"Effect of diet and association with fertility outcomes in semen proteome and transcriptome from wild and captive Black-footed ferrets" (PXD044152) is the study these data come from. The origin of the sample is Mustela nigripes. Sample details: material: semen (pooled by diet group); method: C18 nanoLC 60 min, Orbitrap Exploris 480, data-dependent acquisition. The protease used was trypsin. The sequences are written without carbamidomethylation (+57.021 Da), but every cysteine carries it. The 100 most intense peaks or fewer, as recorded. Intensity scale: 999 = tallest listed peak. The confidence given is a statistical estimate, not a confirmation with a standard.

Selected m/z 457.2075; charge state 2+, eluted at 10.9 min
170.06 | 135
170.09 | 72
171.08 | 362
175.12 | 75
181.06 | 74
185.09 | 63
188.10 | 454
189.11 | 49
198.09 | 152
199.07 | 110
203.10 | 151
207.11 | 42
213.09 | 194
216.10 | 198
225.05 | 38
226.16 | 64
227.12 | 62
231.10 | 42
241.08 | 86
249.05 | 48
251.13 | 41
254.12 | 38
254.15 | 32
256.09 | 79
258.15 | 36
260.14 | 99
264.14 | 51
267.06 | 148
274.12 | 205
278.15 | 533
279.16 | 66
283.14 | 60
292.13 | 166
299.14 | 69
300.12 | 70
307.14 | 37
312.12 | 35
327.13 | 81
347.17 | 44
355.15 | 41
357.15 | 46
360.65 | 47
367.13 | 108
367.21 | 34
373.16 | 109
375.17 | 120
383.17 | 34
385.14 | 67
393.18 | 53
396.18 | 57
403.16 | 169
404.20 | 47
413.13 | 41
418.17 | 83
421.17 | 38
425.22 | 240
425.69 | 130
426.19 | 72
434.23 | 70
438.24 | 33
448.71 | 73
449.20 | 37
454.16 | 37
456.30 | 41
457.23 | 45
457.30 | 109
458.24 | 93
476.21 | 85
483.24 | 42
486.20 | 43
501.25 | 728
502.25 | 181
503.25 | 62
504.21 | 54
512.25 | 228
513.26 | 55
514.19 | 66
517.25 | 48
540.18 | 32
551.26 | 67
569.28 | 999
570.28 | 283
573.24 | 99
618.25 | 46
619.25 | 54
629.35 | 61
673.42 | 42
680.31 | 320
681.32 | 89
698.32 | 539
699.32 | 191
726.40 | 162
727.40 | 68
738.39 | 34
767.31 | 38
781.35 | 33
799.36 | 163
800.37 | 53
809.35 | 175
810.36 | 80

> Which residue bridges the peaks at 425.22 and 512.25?
The spacing of 87.03 matches serine (S), whose residue mass is 87.03.

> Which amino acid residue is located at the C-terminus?
K, that is, lysine.

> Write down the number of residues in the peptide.
It contains 8 residues.

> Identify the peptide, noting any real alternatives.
{"NTEGSFMK": "99%"}

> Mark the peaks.
569.28 (y(5)+); 698.32 (y(6)+); 278.15 (y(2)+); 188.10 (a(2)+); 680.31 (y(6)-H2O+); 570.28 (y(5)+ M+1); 425.22 (y(3)+); 512.25 (y(4)+); 274.12 (GSF-H2O internal); 216.10 (b(2)+); 213.09 (TE-H2O internal); 699.32 (y(6)+ M+1); 292.13 (GSF internal); 799.36 (y(7)+); 198.09 (b(2)-H2O+); 203.10 (TE-CO internal); 199.07 (b(2)-NH3+); 260.14 (y(2)-H2O+); 681.32 (y(6)-H2O+ M+1); 327.13 (b(3)-H2O+); 385.14 (b(4)-NH3+); 551.26 (y(5)-H2O+); 279.16 (y(2)+ M+1); 513.26 (y(4)+ M+1); 189.11 (a(2)+ M+1); 618.25 (b(6)-H2O+); 231.10 (TE internal); 767.31 (b(7)+); 781.35 (y(7)-H2O+)

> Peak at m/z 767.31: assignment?
The peak at m/z 767.31 comes from b(7)+, that is, the first 7 residues (NTEGSFM), charge 1+.